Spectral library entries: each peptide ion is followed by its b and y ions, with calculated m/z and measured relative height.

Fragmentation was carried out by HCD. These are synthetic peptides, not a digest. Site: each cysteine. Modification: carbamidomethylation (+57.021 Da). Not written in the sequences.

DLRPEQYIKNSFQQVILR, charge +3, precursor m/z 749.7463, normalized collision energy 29
-----
    1015.521,100 b(8)
    1104.616,98 y(9)
    902.437,72 b(7)
    990.573,62 y(8)
    756.473,57 y(6)
    739.373,47 b(6)
    616.859,34 y(10)^2
    1232.711,31 y(10)
    628.414,30 y(5)
    629.333,30 b(10)^2
    903.541,28 y(7)
    175.119,24 y(1)
    385.219,21 b(3)
    401.287,19 y(3)
    500.355,16 y(4)
    1143.616,16 b(9)
    672.849,15 b(11)^2
    288.203,14 y(2)
    451.722,14 b(7)^2
    874.442,14 b(14)^2
    932.010,14 y(15)^2
    611.315,12 b(5)
    370.190,8 b(6)^2
    572.311,8 b(9)^2
    746.383,8 b(12)^2
    810.412,8 b(13)^2
    818.962,6 y(13)^2
    923.976,6 b(15)^2
    229.118,5 b(2)
    508.264,5 b(8)^2
    754.933,5 y(12)^2
    1037.060,5 b(17)^2
    552.812,4 y(9)^2
    980.518,4 b(16)^2
    1257.659,4 b(10)
    1345.795,4 y(11)
-----

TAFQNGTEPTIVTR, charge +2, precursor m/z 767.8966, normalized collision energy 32
-----
    686.420,100 y(6)
    1087.574,88 y(10)
    973.531,67 y(9)
    815.462,32 y(7)
    916.510,26 y(8)
    173.092,23 b(2)
    375.235,21 y(3)
    1215.633,20 y(11)
    276.167,13 y(2)
    320.160,13 b(3)
    175.119,8 y(1)
    448.219,6 b(4)
    1362.701,6 y(12)
    488.319,5 y(4)
    589.367,4 y(5)
    562.262,3 b(5)
    608.320,2 y(11)^2
    619.283,2 b(6)
-----

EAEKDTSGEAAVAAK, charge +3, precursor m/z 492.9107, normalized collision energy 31
-----
    530.330,100 y(6)
    459.293,70 y(5)
    289.187,61 y(3)
    388.255,54 y(4)
    716.394,35 y(8)
    218.150,31 y(2)
    147.113,19 y(1)
    659.372,19 y(7)
    803.426,9 y(9)
    574.301,7 y(12)^2
    201.087,6 b(2)
    265.668,5 y(6)^2
    818.353,4 b(8)
    947.395,4 b(9)
    1019.500,4 y(11)
    194.631,3 y(4)^2
    230.150,3 y(5)^2
    638.823,3 y(13)^2
    904.473,3 y(10)
    573.251,2 b(5)
    545.238,1 b(11)^2
    761.331,1 b(7)
    1018.432,1 b(10)
-----

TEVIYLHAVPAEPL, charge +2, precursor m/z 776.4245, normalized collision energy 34
-----
    229.155,100 y(2)
    927.493,21 b(8)
    1026.562,17 b(9)
    231.098,11 b(2)
    856.456,9 b(7)
    330.166,8 b(3)
    526.287,7 y(5)
    606.313,6 b(5)
    443.250,5 b(4)
    132.102,4 y(1)
    719.397,4 b(6)
    1323.694,4 b(12)
    1194.652,2 b(11)
    358.197,1 y(3)
-----

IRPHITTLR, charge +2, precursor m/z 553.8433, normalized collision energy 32
-----
    837.494,100 y(7)
    175.119,39 y(1)
    270.192,35 b(2)
    419.251,28 y(7)^2
    932.568,15 b(8)
    497.301,7 y(8)^2
    603.382,7 y(5)
    819.484,7 b(7)
    617.388,6 b(5)
    370.724,5 y(6)^2
    410.245,5 b(7)^2
    490.298,5 y(4)
    504.304,4 b(4)
-----

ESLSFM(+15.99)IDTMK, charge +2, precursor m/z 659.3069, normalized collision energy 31
-----
    988.448,100 y(8)
    754.347,78 y(6)
    901.416,63 y(7)
    607.312,41 y(5)
    217.082,29 b(2)
    494.228,29 y(4)
    379.201,25 y(3)
    147.113,18 y(1)
    1101.532,17 y(9)
    451.212,16 y(7)^2
    278.153,10 y(2)
    330.166,8 b(3)
    494.728,5 y(8)^2
    551.270,5 y(9)^2
    711.302,5 b(6)
    1188.564,4 y(10)
    417.198,2 b(4)
    377.677,1 y(6)^2
-----